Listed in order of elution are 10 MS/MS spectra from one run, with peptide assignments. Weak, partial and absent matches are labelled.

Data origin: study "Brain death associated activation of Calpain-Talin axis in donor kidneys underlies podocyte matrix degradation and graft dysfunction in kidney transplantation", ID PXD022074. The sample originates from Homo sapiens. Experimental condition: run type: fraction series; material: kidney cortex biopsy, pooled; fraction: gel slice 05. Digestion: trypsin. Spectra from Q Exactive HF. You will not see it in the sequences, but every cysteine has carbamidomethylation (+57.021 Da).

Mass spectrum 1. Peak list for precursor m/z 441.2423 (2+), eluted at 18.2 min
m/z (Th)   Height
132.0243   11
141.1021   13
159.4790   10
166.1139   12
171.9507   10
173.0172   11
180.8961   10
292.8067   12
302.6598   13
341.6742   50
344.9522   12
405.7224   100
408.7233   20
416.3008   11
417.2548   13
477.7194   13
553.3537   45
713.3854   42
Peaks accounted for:
m/z 416.3008: y(3) +IRK
m/z 553.3537: y(4) +H
m/z 713.3854: y(5) +C
m/z 405.7224: y(6)(2+) +P
m/z 141.1021: a(2)
Putative peptide: APCHIRK
Conf.: high
Modified residues: only the fixed ones; Calculated monoisotopic mass: 880.4701 Da; Precursor mass error: -0.1 ppm; Share of listed intensity explained: 52%; Cleavages seen: 4 of 6

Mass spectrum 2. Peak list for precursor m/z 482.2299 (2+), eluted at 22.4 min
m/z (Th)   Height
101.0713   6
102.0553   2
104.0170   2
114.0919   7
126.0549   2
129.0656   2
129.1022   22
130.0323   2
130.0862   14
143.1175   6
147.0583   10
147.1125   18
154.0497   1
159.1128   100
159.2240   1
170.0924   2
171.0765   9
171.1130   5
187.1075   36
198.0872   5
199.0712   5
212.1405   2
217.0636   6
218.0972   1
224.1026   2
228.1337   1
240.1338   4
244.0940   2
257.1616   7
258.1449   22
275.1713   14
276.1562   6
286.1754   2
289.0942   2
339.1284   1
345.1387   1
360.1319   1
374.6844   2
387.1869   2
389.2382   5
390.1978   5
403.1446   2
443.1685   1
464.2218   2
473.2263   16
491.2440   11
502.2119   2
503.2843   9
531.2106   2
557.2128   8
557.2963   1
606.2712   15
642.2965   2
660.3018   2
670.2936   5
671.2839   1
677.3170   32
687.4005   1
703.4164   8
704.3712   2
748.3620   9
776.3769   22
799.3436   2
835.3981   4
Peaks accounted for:
m/z 147.1125: y(1) +K
m/z 275.1713: y(2) +Q
m/z 503.2843: y(4) +DL
m/z 835.3981: y(7) +MNS
m/z 129.1022: y(1)-H2O
m/z 130.0862: y(1)-NH3
m/z 257.1616: y(2)-H2O
m/z 258.1449: y(2)-NH3
m/z 443.1685: b(4)-H2O
m/z 671.2839: b(6)-H2O
m/z 799.3436: b(7)-H2O
m/z 101.0713: a(1)
m/z 473.2263: p-H2O(2+)
Putative peptide: QMNSDLQK
Conf.: fairly high
Modified residues: none; Calculated monoisotopic mass: 962.4491 Da; Precursor mass error: -4.0 ppm; Share of listed intensity explained: 27%; Cleavages seen: 4 of 7

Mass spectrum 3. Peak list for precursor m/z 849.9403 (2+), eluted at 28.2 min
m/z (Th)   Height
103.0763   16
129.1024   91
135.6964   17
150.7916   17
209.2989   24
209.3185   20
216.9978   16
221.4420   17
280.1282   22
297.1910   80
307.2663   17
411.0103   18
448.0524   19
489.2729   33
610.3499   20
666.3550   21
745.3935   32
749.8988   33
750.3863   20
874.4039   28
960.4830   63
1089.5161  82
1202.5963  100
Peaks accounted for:
m/z 489.2729: y(4)
m/z 745.3935: y(7) +AGQ
m/z 960.4830: y(9) +SQ
m/z 1089.5161: y(10) +E
m/z 1202.5963: y(11) +L
m/z 749.8988: y(14)(2+) +PAK
m/z 610.3499: b(6)
m/z 280.1282: b(3)-H2O
m/z 297.1910: int. PAK
Putative peptide: EAPAKLESQAGQQVSR
Conf.: fairly high
Modified residues: none; Calculated monoisotopic mass: 1697.8697 Da; Precursor mass error: -2.1 ppm; Share of listed intensity explained: 58%; Cleavages seen: 6 of 15

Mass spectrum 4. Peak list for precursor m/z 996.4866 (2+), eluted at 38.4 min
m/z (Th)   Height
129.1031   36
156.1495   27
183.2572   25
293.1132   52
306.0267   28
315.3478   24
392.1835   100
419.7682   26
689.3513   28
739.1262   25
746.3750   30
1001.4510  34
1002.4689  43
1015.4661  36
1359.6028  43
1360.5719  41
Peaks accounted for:
m/z 746.3750: y(7)
m/z 1015.4661: y(10) +PGD
m/z 1359.6028: y(13) +TEN
m/z 293.1132: b(2) +YE
m/z 392.1835: b(3) +V
Putative peptide: YEVLKTENPGDASDLQGR
Conf.: fairly high
Modified residues: none; Calculated monoisotopic mass: 1990.9596 Da; Precursor mass error: -0.5 ppm; Share of listed intensity explained: 44%; Cleavages seen: 5 of 17

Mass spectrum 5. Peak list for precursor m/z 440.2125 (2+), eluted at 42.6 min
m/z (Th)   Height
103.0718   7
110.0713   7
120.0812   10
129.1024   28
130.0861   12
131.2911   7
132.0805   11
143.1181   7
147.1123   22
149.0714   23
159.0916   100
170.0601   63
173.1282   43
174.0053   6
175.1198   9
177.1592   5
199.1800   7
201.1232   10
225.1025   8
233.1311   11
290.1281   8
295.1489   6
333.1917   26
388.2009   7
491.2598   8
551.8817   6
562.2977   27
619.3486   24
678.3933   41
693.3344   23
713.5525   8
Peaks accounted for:
m/z 147.1123: y(1) +K
m/z 333.1917: y(2) +W
m/z 491.2598: y(4) +SA
m/z 562.2977: y(5) +A
m/z 693.3344: y(6) +M
m/z 129.1024: y(1)-H2O
m/z 130.0861: y(1)-NH3
m/z 290.1281: a(2)
m/z 159.0916: imm. W
Putative peptide: WMASAWK
Conf.: high
Modified residues: none; Calculated monoisotopic mass: 878.4109 Da; Precursor mass error: -0.5 ppm; Share of listed intensity explained: 44%; Cleavages seen: 5 of 6

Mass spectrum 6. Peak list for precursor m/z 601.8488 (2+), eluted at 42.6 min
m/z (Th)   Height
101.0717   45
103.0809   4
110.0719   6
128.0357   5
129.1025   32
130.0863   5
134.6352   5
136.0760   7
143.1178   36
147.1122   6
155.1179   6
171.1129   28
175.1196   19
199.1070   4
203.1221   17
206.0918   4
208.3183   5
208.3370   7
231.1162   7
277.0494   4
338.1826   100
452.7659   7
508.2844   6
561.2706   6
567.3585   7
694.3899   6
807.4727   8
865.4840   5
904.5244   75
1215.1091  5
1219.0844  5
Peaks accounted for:
m/z 175.1196: y(1) +R
m/z 338.1826: y(2) +Y
m/z 694.3899: y(5) +KLD
m/z 807.4727: y(6) +L
m/z 904.5244: y(7) +P
m/z 452.7659: y(7)(2+)
m/z 171.1129: b(2) +GL
m/z 508.2844: y(8)-NH3(2+)
m/z 143.1178: a(2)
m/z 101.0717: imm. Q
m/z 136.0760: imm. Y
Putative peptide: GLQPLKLDYR
Conf.: high
Modified residues: none; Calculated monoisotopic mass: 1201.6819 Da; Precursor mass error: +0.9 ppm; Share of listed intensity explained: 70%; Cleavages seen: 6 of 9

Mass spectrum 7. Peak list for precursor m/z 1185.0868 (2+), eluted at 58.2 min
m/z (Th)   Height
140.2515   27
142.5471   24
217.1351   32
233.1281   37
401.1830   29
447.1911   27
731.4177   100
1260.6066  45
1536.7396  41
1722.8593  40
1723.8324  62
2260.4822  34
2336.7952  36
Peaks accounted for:
m/z 731.4177: y(6)
m/z 1260.6066: y(11)
m/z 1536.7396: y(13) +LY
m/z 1722.8593: y(15) +SV
m/z 447.1911: b(4)
Putative peptide: EGPYSISVLYGDEEVPRSPFK
Conf.: fairly high
Modified residues: none; Calculated monoisotopic mass: 2368.1587 Da; Precursor mass error: +0.1 ppm; Share of listed intensity explained: 47%; Cleavages seen: 5 of 20

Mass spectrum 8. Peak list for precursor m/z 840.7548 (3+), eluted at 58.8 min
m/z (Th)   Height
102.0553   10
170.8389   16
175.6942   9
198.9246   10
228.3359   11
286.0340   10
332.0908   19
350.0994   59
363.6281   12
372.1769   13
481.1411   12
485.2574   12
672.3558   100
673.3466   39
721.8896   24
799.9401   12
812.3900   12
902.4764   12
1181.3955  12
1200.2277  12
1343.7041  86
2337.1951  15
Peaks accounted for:
m/z 902.4764: y(7)
m/z 1343.7041: y(11)
m/z 672.3558: y(11)(2+)
m/z 721.8896: y(12)(2+) +V
m/z 350.0994: b(3) +DSM(ox)
m/z 481.1411: b(4) +M
m/z 332.0908: b(3)-H2O
m/z 372.1769: int. IEE
m/z 485.2574: int. IEEL
m/z 102.0553: imm. E
Putative peptide: DSM(ox)MIEELLVPSKEQHLTFTR
Conf.: fairly high
Modified residues: oxidation on M3; Calculated monoisotopic mass: 2519.2400 Da; Precursor mass error: +1.0 ppm; Share of listed intensity explained: 67%; Cleavages seen: 5 of 20

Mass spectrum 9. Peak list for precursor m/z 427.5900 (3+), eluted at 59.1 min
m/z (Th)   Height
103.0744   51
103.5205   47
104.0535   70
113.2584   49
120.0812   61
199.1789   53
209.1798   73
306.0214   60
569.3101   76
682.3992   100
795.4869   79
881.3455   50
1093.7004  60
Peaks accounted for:
m/z 569.3101: y(5)
m/z 682.3992: y(6) +L
m/z 795.4869: y(7) +L
m/z 104.0535: imm. M
Putative peptide: MGALLLLSHLGR
Conf.: fairly high
Modified residues: none; Calculated monoisotopic mass: 1279.7435 Da; Precursor mass error: +3.7 ppm; Share of listed intensity explained: 39%; Cleavages seen: 3 of 11

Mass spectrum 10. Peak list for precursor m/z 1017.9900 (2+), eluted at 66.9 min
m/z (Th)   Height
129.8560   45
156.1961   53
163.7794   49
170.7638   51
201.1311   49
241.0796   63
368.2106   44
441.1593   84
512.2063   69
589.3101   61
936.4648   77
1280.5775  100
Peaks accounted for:
m/z 589.3101: y(5)
m/z 936.4648: y(8) +FAE
m/z 1280.5775: y(11) +SQE
m/z 241.0796: b(2)-NH3
m/z 441.1593: b(4)-NH3
m/z 512.2063: b(5)-NH3
Putative peptide: QEEAALLSQEFAEAWGQK
Conf.: low